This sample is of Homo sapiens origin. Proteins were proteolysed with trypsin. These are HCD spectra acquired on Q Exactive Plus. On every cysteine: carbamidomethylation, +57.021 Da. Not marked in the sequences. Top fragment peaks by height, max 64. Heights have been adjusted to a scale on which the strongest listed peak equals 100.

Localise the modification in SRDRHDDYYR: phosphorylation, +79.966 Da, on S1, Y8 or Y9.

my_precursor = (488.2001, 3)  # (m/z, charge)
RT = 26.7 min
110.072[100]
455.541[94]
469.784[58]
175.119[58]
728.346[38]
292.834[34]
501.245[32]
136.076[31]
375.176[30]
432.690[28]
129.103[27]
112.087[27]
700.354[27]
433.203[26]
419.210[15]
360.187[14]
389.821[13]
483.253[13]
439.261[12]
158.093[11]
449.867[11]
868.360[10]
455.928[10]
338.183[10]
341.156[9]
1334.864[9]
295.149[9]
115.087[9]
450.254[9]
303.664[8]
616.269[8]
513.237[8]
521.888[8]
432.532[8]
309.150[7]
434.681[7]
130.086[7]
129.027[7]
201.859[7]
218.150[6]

The site that agrees with y3 at 501.245, y4 at 616.269 and y6 at 868.360 is S1 and not Y8. What is seen for y2 at 338.183, y3 at 501.245 and y6 at 868.360 fits S1 and does not fit Y9. The peptide is S[Phospho]RDRHDDYYR; the site is S1.

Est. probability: 99%
Peaks accounted for:
mz,ion
175.119,y1
338.183,y2
501.245,y3
616.269,y4
868.360,y6
434.681,y6++
432.532,y9+++
158.093,y1-NH3
341.156,b3-H3PO4
375.176,b6-H3PO4++
432.690,b7-H3PO4++
455.541,parent-H3PO4+++
110.072,imm(H)
112.087,imm(R-NH3)
136.076,imm(Y)